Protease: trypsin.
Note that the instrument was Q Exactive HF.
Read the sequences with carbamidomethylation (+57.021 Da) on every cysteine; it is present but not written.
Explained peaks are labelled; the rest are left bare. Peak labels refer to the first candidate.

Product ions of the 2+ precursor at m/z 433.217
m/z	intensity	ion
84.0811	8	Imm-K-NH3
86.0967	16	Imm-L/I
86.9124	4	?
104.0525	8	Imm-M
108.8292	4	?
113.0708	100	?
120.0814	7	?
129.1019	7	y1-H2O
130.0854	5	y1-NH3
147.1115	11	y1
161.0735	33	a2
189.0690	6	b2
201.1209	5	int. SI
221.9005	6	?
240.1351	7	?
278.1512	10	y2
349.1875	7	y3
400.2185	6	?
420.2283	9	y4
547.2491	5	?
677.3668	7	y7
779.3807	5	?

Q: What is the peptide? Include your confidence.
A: GMGSIAAMK (secure, 99%)